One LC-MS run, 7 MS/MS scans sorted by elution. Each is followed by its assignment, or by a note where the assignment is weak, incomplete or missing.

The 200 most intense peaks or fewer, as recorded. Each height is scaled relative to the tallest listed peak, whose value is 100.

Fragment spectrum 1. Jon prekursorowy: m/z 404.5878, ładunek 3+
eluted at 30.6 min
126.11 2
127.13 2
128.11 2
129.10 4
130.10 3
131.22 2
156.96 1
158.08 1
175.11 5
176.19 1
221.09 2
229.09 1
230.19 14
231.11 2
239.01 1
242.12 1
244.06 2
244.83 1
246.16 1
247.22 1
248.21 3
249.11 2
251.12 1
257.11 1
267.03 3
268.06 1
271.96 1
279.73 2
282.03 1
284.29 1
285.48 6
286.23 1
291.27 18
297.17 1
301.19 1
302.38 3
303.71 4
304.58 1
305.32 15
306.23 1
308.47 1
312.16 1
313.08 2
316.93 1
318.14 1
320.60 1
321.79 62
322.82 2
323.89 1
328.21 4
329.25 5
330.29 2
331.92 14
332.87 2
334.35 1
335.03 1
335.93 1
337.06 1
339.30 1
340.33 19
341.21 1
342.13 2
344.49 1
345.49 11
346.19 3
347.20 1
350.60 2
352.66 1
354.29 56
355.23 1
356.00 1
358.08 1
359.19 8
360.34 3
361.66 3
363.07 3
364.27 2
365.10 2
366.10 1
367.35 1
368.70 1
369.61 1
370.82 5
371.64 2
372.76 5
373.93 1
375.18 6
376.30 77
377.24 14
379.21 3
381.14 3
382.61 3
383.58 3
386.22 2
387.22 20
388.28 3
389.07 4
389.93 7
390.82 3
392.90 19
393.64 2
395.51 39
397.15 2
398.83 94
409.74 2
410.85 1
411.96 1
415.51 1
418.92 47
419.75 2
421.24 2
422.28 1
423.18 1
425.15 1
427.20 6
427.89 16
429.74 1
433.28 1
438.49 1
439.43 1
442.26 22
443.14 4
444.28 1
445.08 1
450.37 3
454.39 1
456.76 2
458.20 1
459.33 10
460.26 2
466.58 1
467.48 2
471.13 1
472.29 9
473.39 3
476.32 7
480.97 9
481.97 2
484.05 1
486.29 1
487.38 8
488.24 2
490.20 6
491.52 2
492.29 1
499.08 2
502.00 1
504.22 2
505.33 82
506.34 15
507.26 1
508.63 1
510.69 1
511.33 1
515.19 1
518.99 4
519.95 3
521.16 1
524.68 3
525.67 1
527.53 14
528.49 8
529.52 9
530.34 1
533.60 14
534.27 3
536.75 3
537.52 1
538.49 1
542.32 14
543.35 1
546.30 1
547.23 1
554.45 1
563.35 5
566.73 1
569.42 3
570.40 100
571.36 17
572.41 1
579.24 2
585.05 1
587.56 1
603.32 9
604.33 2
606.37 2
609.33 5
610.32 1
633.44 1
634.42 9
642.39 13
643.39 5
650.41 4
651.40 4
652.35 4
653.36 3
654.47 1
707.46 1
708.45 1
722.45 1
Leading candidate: [TMT6plex]-LVAGHEK[TMT6plex] (possible, 45%)
Explained peaks:
570.40	b4
398.83	prec-H2O^3
505.33	y2
376.30	y1
321.79	y3^2
354.29	b5^2
418.92	b6^2
442.26	b2
571.36	b4 iso1
506.34	y2 iso1
377.24	y1 iso1
642.39	y3
643.39	y3 iso1
443.14	b2 iso1

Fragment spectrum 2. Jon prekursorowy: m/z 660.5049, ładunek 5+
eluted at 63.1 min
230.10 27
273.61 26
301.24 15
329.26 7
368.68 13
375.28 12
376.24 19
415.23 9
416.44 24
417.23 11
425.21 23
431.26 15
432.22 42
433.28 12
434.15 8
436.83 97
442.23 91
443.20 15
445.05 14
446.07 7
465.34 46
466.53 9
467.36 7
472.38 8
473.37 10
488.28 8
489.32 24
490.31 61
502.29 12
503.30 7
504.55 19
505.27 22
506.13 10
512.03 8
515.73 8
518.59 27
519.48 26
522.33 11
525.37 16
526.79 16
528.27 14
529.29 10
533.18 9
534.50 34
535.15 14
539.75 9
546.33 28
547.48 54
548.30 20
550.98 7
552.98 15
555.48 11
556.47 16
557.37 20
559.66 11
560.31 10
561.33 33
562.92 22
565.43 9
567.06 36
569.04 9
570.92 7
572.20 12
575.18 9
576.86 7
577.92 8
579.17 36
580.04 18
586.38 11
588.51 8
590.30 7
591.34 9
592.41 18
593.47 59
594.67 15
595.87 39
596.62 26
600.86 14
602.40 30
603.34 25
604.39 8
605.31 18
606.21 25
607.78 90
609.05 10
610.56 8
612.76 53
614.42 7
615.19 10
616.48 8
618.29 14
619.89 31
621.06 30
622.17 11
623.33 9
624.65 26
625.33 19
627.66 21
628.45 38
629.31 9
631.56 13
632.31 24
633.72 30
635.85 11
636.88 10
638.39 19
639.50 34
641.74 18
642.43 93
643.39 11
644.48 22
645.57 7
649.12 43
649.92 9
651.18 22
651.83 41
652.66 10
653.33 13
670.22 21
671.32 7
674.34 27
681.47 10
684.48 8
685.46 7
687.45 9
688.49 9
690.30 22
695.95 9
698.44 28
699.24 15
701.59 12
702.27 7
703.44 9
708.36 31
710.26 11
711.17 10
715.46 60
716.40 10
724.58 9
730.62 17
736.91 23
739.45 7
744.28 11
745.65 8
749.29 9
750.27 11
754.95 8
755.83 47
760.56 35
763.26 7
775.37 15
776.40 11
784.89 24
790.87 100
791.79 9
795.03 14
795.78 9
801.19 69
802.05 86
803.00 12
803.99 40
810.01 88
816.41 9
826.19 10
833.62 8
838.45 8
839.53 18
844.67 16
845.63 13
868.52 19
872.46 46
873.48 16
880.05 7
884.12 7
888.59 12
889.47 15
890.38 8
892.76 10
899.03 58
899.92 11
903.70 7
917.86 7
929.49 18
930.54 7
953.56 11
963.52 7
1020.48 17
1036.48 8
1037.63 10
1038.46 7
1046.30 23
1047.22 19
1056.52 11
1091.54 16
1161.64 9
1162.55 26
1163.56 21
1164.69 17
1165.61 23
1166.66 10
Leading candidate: not identified

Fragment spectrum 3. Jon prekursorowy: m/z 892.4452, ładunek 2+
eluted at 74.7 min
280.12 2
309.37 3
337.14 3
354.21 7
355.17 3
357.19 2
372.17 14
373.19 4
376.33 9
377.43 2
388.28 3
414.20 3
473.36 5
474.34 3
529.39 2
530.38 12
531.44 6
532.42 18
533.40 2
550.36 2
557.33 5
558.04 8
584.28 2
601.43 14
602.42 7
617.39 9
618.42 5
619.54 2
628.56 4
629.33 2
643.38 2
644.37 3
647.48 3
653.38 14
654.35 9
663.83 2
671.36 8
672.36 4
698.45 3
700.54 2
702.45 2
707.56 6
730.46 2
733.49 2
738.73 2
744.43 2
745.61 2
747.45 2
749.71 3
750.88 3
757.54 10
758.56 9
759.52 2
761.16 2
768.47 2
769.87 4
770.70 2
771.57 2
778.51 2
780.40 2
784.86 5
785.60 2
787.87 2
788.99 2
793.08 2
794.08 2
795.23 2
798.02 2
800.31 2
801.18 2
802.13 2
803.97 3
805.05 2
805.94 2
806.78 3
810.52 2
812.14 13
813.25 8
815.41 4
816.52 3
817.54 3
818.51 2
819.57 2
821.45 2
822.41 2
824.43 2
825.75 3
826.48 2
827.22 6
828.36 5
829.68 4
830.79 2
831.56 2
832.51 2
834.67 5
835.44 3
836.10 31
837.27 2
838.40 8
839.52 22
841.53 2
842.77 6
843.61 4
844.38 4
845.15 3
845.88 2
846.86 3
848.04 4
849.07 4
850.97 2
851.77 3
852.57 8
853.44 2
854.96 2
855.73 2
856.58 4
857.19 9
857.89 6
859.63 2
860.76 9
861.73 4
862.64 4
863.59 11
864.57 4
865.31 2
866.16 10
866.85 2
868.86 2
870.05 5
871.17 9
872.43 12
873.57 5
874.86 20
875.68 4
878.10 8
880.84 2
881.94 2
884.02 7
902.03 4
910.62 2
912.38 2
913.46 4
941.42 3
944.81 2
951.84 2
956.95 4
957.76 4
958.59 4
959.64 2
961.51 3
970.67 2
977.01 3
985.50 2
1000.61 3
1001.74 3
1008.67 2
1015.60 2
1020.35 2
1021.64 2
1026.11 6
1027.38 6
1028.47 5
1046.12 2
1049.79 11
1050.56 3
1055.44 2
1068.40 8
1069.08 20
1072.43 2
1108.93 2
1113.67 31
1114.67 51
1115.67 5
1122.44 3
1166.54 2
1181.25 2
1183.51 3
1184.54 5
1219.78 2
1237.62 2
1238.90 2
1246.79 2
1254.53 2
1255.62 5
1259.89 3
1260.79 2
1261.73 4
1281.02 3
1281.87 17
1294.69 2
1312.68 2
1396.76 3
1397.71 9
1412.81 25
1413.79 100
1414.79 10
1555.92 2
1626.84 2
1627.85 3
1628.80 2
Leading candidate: no confident match

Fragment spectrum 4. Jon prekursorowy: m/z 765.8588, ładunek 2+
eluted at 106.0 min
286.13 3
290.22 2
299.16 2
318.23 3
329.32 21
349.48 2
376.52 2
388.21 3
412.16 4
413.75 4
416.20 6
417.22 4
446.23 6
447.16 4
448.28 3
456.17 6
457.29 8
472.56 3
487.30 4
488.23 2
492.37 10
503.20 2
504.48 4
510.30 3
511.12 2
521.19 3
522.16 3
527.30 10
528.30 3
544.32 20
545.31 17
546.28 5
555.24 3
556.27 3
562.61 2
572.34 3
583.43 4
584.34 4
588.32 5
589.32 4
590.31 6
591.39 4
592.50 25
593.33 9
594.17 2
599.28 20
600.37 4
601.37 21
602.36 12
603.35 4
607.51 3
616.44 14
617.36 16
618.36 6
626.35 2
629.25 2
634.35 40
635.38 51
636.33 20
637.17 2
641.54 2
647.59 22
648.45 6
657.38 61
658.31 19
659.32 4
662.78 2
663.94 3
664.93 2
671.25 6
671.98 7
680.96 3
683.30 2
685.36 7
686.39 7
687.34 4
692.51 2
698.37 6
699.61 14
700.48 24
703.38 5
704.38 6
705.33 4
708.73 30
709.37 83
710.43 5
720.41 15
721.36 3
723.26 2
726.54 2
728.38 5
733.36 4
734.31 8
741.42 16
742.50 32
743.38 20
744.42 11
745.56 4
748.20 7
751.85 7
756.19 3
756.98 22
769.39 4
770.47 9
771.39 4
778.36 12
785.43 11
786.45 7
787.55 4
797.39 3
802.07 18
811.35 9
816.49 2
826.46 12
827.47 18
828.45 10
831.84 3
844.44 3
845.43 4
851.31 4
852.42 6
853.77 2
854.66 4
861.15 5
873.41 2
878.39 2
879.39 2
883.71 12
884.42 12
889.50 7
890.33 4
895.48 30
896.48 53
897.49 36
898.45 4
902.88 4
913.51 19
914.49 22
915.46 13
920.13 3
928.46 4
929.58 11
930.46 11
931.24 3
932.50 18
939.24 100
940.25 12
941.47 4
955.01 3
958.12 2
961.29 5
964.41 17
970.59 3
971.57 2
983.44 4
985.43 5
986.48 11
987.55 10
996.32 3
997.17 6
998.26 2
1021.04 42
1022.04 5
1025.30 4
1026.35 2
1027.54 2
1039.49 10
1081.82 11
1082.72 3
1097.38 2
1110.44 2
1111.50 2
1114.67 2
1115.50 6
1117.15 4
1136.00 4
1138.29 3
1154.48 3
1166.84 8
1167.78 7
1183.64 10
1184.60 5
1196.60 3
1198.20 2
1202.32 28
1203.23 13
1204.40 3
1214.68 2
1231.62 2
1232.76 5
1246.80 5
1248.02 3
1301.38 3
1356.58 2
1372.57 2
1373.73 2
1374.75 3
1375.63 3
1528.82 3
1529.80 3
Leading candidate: none found

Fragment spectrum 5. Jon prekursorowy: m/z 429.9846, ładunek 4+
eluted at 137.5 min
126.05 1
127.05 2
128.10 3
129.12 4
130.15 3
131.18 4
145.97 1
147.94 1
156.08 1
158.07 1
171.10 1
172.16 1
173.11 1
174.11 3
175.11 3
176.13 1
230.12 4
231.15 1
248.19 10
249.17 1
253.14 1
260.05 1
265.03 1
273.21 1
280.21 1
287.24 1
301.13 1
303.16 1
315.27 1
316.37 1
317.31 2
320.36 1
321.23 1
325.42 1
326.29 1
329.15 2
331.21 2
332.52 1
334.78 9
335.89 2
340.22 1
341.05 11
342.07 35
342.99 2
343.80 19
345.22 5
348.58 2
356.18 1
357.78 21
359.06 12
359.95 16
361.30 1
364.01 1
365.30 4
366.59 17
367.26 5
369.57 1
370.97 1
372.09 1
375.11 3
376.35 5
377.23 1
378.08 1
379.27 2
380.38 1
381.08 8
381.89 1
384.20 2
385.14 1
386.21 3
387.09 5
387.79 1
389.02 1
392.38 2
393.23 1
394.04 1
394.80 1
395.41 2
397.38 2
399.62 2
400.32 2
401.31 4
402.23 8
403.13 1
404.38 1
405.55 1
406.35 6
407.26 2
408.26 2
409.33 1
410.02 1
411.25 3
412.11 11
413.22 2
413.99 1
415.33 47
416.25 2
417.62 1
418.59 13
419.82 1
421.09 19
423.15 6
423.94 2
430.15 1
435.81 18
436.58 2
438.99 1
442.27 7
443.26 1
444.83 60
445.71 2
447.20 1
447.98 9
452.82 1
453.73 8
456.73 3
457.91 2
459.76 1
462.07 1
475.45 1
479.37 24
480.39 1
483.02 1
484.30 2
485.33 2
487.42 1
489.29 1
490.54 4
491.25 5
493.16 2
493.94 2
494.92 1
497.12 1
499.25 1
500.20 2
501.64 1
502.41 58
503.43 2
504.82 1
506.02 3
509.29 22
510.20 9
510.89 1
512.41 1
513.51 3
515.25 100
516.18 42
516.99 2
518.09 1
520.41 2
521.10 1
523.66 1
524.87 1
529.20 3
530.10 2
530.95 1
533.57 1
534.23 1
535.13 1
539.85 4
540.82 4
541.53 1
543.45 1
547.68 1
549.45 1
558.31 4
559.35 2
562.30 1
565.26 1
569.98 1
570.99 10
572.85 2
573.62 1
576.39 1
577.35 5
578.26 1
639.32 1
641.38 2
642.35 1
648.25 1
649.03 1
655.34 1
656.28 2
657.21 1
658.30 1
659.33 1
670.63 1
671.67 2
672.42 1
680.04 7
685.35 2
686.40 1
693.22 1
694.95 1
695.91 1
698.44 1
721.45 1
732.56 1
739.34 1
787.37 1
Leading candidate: unknown

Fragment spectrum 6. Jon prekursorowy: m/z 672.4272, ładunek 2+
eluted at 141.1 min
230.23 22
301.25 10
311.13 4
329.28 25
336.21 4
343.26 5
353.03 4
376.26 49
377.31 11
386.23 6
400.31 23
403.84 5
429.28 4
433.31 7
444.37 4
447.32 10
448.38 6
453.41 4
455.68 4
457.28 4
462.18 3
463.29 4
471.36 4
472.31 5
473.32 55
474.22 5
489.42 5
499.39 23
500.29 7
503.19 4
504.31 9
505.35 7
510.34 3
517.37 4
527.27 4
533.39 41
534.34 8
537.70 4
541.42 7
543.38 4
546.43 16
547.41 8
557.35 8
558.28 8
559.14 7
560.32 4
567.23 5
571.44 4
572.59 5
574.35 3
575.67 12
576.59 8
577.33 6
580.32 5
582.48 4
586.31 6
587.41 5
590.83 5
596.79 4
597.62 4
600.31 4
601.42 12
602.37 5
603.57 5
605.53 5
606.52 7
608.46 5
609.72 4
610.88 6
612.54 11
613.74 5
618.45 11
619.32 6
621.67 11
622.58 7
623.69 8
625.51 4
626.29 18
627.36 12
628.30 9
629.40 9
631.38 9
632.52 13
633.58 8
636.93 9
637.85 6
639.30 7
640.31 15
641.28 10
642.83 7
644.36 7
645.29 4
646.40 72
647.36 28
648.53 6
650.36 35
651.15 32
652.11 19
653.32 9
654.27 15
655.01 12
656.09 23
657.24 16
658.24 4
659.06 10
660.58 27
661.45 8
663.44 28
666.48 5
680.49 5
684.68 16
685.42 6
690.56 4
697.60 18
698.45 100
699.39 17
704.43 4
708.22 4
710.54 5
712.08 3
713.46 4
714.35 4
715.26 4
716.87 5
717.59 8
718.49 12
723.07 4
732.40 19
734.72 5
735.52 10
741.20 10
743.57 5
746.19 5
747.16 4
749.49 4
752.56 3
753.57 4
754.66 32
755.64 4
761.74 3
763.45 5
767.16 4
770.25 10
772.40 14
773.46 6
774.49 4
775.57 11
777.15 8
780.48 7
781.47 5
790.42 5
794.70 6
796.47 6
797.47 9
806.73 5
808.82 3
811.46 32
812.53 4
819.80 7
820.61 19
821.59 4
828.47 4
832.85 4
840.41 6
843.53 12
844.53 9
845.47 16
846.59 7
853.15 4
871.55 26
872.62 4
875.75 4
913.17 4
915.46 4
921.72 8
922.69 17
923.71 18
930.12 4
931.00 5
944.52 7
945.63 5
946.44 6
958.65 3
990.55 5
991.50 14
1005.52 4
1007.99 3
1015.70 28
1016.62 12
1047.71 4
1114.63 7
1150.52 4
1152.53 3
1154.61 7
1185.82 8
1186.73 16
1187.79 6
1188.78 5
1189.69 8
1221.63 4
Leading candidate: not identified

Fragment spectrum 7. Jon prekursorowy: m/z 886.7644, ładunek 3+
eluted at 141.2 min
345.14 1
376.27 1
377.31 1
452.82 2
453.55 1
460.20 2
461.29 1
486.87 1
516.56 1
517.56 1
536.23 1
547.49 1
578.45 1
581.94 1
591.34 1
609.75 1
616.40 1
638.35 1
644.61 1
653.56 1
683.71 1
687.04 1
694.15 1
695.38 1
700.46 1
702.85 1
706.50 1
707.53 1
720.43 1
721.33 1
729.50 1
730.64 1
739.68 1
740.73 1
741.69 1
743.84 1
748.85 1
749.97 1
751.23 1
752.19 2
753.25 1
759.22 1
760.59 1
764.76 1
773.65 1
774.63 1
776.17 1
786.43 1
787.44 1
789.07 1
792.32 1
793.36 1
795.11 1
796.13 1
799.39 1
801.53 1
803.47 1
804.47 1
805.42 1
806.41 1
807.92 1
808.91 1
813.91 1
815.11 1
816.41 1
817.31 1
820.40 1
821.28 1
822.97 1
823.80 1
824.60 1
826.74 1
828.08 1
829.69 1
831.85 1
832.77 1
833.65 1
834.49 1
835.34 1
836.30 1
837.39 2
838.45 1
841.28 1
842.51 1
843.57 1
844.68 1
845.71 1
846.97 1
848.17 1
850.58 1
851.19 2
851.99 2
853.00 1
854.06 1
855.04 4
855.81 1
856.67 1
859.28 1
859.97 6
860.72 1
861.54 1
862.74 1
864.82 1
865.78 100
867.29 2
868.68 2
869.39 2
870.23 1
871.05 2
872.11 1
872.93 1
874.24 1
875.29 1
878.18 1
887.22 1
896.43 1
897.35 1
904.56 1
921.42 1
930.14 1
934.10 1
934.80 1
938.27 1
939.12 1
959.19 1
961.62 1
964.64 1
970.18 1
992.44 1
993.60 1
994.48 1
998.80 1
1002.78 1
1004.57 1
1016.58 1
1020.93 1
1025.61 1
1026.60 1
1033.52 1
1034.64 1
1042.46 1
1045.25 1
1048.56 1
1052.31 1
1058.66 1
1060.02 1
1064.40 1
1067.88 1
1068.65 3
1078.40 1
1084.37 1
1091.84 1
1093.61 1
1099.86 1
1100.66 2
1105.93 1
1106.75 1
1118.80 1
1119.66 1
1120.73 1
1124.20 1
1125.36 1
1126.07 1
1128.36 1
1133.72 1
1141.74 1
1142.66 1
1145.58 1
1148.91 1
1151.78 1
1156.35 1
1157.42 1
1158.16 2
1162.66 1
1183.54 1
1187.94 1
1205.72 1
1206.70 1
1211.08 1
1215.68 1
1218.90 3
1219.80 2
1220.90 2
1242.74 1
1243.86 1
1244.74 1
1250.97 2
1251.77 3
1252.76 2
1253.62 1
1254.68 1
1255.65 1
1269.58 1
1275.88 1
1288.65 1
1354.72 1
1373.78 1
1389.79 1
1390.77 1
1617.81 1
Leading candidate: [TMT6plex]-DDMEM[Oxidation]C[Carbamidomethyl]ELNLEETGLTRK[TMT6plex] (likely, 65%) / [TMT6plex]-DDM[Oxidation]EMC[Carbamidomethyl]ELNLEETGLTRK[TMT6plex] (unlikely, 15%)
Too few site-determining ions to place the modification firmly.
Explained peaks, assuming the first:
460.20	b2
461.29	b2 iso1

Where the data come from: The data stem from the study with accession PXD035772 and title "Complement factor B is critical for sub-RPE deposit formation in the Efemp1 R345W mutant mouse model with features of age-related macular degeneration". Species of origin: Mus musculus. Cleavage enzyme: trypsin. Acquisition details: instrument Orbitrap Fusion Lumos, fragmentation CID. Fragment tolerance: 0.5 m/z.